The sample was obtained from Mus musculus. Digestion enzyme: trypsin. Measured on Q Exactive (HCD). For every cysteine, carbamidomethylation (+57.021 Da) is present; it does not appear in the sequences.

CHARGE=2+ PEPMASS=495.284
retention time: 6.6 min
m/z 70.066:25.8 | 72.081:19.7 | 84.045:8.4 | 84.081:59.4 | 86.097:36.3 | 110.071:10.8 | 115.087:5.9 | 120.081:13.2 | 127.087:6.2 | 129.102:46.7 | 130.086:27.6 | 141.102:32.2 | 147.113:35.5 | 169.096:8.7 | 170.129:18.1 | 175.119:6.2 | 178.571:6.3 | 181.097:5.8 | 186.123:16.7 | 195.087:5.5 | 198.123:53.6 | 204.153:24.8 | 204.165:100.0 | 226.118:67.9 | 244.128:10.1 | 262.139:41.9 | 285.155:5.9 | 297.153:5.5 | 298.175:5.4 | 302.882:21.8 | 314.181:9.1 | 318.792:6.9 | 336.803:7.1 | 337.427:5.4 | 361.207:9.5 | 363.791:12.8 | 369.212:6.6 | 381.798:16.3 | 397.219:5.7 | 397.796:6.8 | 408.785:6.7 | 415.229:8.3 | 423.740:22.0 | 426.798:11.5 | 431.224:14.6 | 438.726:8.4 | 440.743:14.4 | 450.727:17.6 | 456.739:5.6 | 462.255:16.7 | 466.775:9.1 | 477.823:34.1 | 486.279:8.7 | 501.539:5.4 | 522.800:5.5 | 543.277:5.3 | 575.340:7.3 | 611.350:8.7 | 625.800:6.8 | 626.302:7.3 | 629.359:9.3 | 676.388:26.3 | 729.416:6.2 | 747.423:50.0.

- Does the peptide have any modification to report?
  No modification to report.

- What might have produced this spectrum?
  NKATLTVDK
Chance of being right: 0.99

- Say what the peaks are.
  y1 = 147.113 | y2 = 262.139 | y3 = 361.207 | y4 = 462.255 | y5 = 575.340 | y6 = 676.388 | y7 = 747.423 | b3 = 314.181 | b4 = 415.229 | b6 = 629.359 | y1-H2O = 129.102 | y1-NH3 = 130.086 | y2-H2O = 244.128 | y7-H2O = 729.416 | b2-NH3 = 226.118 | b3-NH3 = 297.153 | b4-H2O = 397.219 | b6-H2O = 611.350 | precursor-H2O++ = 486.279 | imm. V = 72.081 | imm. K-NH3 = 84.081 | imm. L/I = 86.097

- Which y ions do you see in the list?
  y1, y2, y3, y4, y5, y6 and y7.